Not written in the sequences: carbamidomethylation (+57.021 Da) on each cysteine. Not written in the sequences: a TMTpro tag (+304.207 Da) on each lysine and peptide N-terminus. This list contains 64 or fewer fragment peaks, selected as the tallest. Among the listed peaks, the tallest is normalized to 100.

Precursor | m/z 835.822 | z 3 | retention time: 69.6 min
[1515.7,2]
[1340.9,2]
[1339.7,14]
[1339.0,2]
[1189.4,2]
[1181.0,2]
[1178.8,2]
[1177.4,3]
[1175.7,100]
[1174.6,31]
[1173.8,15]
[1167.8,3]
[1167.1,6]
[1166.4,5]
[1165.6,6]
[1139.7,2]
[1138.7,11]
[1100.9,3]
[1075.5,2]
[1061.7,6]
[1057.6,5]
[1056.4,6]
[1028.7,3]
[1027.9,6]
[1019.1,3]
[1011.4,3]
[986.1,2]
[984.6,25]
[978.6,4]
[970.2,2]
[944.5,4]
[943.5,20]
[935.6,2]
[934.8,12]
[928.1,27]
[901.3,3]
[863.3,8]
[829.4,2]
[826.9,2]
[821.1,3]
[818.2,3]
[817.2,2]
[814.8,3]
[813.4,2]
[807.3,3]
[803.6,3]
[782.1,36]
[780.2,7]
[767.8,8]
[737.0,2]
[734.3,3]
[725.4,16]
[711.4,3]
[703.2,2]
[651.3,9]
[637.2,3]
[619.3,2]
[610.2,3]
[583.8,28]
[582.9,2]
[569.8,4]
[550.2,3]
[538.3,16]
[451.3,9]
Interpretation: SGTSPKPWIYEISK
Confidence: near certain
Could also be: none close
Elemental formula: C98[13C]21H188N20[15N]6O31
Monoisotopic mass: 2504.4460 Da
Share of listed intensity explained: 48%
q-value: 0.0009
Marked peaks: b9^2 782.1 | b6^2 583.8 | b11^2 928.1 | b12^2 984.6 | y5 943.5 | y2 538.3 | b8^2 725.4 | y8 1339.7 | y10^2 934.8 | a6 1138.7 | y1 451.3 | y3 651.3 | b10^2 863.3 | b13^2 1027.9 | y11^2 978.6 | y5 13C 944.5 | b4 637.2 | b3 550.2 | b5 734.3

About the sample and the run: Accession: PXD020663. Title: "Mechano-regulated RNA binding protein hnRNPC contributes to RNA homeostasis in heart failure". The sample material stems from Homo sapiens. Digestion enzyme: trypsin. Spectra were acquired by CID fragmentation; the instrument was Orbitrap Fusion Lumos. MS2 resolution: low (0.5 m/z tolerance).